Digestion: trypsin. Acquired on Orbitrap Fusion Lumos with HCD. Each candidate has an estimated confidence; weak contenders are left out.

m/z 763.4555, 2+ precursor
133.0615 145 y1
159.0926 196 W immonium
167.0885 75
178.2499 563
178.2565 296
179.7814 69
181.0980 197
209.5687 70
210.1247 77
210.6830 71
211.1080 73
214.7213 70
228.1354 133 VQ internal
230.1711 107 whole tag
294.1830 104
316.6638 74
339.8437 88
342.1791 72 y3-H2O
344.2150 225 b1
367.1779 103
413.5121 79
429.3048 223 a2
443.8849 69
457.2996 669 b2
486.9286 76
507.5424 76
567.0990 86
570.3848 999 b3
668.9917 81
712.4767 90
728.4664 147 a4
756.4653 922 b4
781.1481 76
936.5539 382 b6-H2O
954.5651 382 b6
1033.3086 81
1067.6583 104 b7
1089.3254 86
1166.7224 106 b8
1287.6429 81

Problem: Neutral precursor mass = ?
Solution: Neutral mass: 1524.896 Da; formula: (m/z − 1.00728) × 2.

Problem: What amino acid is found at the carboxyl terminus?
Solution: N, asparagine.

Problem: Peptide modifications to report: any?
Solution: Yes, it is modified: a TMT 6/10/11-plex tag on the N-terminus.

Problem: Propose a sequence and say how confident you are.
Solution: {"(+229.16)-NIIWPTLVQVN": 0.99}

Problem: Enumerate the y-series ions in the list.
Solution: y1.

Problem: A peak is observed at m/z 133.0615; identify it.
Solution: The annotation at m/z 133.0615 is y1, which stands for the last residue (N), charge 1+.

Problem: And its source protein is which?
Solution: Pyridoxal phosphate homeostasis protein (Dhaf_4047, B8FT41), residues 115 to 125.

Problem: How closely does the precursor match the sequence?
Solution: The theoretical m/z is 763.4506, which gives an error of +6.4 ppm.